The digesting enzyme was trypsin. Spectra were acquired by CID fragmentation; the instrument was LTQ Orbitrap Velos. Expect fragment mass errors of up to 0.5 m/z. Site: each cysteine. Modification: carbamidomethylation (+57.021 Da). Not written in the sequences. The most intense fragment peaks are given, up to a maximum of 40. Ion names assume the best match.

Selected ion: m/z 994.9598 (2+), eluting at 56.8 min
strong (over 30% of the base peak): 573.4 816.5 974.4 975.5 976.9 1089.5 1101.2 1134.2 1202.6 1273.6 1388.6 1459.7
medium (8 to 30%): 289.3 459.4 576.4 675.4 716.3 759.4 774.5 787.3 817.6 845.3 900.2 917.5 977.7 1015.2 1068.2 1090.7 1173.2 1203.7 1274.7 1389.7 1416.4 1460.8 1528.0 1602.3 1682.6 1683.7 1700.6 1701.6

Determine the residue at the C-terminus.
Arginine (R)

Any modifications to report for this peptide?
No, none.

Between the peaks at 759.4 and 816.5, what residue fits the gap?
Difference 57.1, in line with glycine (G) (residue mass 57.0).

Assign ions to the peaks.
* 289.3 = y3 +GGR
* 573.4 = y6 +NAV
* 759.4 = y7 +W
* 816.5 = y8 +G
* 917.5 = y9 +T
* 974.4 = y10 +G
* 1089.5 = y11 +D
* 1202.6 = y12 +L
* 1273.6 = y13 +A
* 1388.6 = y14 +D
* 1459.7 = y15 +A
* 716.3 = b6
* 787.3 = b7 +A
* 1700.6 = b16
* 459.4 = y5 or y9 2+
* 817.6 = y8 M+1
* 975.5 = y10 M+1
* 1090.7 = y11 M+1
* 1203.7 = y12 M+1
* 1274.7 = y13 M+1
* 1389.7 = y14 M+1
* 1460.8 = y15 M+1
* 1701.6 = b16 M+1

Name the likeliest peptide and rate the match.
WEDVADALDGTGWNAVGGR [99%]